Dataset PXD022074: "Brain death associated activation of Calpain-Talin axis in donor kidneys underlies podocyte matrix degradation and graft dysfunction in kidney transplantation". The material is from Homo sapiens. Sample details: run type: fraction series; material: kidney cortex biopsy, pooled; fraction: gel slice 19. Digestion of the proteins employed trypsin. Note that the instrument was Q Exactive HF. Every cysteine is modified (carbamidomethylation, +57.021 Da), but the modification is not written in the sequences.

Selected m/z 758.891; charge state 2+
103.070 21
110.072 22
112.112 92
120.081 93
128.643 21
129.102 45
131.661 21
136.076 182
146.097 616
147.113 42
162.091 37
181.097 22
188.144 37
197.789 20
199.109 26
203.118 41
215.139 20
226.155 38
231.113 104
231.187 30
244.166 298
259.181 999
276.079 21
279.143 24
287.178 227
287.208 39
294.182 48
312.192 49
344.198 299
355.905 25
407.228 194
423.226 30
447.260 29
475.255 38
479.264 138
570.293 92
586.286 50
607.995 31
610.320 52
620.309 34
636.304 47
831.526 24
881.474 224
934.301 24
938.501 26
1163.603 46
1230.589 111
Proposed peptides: {"(+26)-LFGYEPTIYYPK": "very likely, 90%"}
Intensity explained: 65% | Bond coverage: 7 of 11 | Source protein: NAD(P)H-hydrate epimerase (NAXE, Q8NCW5) | Location: 133-144 | Species: Homo sapiens | Precursor neutral mass: 1515.767 Da | Order not shown by the fragments: L1-F2, Y4-E5, P6-I8
Peak labels:
147.113 y1+
244.166 y2+
407.228 y3+
570.293 y4+
881.474 y7+
287.178 b2+
344.198 b3+
636.304 b5+
129.102 y1-H2O+
226.155 y2-H2O+
112.112 a1+
259.181 a2+
181.097 int PT-H2O
199.109 int PT
215.139 int TI
294.182 int PTI-H2O
312.192 int PTI
475.255 int PTIY
120.081 immonium F
136.076 immonium Y